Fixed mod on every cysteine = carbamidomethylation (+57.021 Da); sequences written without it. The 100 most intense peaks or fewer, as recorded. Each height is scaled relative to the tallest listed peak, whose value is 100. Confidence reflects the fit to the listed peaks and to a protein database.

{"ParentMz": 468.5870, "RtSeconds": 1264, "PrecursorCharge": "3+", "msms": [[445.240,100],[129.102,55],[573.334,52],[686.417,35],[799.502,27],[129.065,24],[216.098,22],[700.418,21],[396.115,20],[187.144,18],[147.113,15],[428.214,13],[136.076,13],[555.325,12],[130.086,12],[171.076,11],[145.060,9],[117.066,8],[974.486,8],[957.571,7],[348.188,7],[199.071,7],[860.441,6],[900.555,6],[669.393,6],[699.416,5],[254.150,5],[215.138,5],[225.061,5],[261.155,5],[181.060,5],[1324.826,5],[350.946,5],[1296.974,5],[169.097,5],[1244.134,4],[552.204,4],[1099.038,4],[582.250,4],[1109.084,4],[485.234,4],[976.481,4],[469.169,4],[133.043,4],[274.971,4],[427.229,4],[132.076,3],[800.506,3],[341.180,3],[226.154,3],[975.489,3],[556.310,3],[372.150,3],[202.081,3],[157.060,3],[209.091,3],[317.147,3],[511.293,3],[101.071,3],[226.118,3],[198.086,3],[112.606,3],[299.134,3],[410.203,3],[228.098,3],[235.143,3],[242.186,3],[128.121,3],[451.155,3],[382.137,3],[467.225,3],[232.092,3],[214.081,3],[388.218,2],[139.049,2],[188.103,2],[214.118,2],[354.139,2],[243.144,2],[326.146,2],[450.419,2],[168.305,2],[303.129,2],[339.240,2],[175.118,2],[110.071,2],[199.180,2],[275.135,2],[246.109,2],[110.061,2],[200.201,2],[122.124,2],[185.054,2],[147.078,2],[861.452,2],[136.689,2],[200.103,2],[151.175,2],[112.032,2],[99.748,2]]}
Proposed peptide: TNSGSGTLIKPSNK (99%)
PTMs: none
Molecular formula: C58H102N18O22
Monoisotopic mass: 1402.7416 Da
Neutral mass: 1402.739 Da
Residues the ladder does not order: T1-N2, G4-S5
Peak assignments: 147.113 -> y1 +K; 261.155 -> y2 +N; 348.188 -> y3 +S; 445.240 -> y4 +P; 573.334 -> y5 +K; 686.417 -> y6 +I; 799.502 -> y7 +L; 900.555 -> y8 +T; 957.571 -> y9 +G; 216.098 -> b2 +TN; 303.129 -> b3 +S; 129.102 -> y1-H2O; 130.086 -> y1-NH3; 243.144 -> y2-H2O; 427.229 -> y4-H2O; 428.214 -> y4-NH3; 214.118 -> y4-H2O^2+; 555.325 -> y5-H2O; 556.310 -> y5-NH3; 669.393 -> y6-NH3; 198.086 -> b2-H2O; 199.071 -> b2-NH3; 188.103 -> a2; 275.135 -> a3; 117.066 -> SG-CO internal; 145.060 -> SG internal; 187.144 -> TL-CO internal; 202.081 -> NS internal; 214.081 -> SGS-H2O internal; 215.138 -> TL internal; 226.154 -> KP internal; 228.098 -> SGT-H2O internal; 232.092 -> SGS internal; 242.186 -> IK internal; 246.109 -> SGT internal; 299.134 -> PSN internal; 339.240 -> IKP internal; 800.506 -> y7 iso1

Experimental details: Sample organism: Schistosoma mansoni. The sample: material: esophageal fragment of adult worm; time: adult, 45 days after mouse infection. Protease for the digest: trypsin. The instrument in this experiment was Q Exactive HF.